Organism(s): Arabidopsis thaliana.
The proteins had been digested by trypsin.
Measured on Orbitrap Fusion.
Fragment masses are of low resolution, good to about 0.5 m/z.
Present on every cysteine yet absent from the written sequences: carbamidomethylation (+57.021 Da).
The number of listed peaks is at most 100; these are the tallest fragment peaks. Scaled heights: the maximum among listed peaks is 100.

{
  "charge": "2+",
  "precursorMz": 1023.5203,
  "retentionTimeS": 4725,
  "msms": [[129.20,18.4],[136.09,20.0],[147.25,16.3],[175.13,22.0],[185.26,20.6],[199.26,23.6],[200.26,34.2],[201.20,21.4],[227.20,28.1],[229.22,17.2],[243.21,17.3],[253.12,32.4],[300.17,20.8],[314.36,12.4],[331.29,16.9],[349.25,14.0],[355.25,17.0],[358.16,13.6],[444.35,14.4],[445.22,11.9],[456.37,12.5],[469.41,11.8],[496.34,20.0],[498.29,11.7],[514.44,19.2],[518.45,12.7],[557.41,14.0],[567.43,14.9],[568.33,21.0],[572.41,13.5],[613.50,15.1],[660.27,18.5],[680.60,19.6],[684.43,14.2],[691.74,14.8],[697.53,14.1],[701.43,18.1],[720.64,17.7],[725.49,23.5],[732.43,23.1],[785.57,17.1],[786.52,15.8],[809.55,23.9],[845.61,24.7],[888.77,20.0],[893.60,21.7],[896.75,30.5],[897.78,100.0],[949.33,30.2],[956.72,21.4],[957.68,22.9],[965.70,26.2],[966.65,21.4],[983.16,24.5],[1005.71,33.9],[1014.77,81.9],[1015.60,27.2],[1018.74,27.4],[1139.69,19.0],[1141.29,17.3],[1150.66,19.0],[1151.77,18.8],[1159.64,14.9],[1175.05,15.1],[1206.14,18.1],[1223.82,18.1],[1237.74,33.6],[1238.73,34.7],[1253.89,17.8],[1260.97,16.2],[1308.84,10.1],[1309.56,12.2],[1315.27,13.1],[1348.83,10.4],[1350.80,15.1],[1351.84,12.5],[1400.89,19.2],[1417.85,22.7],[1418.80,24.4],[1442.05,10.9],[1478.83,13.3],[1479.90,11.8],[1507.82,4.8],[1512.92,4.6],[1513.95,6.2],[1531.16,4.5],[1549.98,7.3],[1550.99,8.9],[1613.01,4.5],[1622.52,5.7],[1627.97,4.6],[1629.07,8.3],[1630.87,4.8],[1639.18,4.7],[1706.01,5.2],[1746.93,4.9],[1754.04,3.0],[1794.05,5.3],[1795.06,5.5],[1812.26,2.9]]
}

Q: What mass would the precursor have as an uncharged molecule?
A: 2045.026 Da, found by subtracting 1.00728 from the m/z and multiplying the difference by 2.

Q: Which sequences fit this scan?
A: DHPFAQLSGADNIIAFTTK
Estimated confidence: confident, 99%

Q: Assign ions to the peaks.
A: y17^2 897.78, parent-H2O^2 1014.77, y9-NH3 1005.71, y12 1237.74, b2 253.12, b8 896.75, b7 809.55, b5 568.33, y4 496.34, y6 680.60, y11 1150.66, b11 1139.69, y1-H2O 129.20, y3-H2O 331.29, y1 147.25, y13 1350.80, y5 567.43, y3 349.25, y14 1478.83, y13 iso1 1351.84, a4 469.41, b13-H2O 1348.83, b15 1550.99, y15 1549.98, y17 iso1 1795.06, y17 1794.05

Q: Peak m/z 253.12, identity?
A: m/z 253.12 is assigned as b2, that is, the first 2 residues (DH), charge 1+.

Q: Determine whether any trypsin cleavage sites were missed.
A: No, none.